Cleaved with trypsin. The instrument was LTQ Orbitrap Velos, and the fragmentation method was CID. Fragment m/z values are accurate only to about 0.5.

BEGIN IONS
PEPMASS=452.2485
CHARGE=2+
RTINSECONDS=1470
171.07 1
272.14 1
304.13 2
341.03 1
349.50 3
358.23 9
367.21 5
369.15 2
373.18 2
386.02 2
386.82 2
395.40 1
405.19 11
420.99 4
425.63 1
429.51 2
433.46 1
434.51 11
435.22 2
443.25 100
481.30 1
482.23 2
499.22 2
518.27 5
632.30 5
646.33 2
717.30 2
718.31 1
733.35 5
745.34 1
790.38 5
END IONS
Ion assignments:
- y2, 304.13
- y6-H2O++ or a4, 358.23
- y6++, 367.21
- y7-H2O++, 386.82
- y3, 405.19
- precursor-H2O++, 443.25
- b5-NH3, 482.23
- b5, 499.22
- y4, 518.27
- y5, 632.30
- y6, 733.35
- y7, 790.38
Possible identities:
1) LGTNLTER: 99%
PTMs: none; Formula: C37H66N12O14; Calculated monoisotopic mass: 902.4821 Da; Mass error: +0.3 ppm; Share of listed intensity explained: 79%; Backbone bonds with an ion: 6 of 7; Measured neutral mass: 902.482 Da; Order not fixed by the main ion series: E7-R8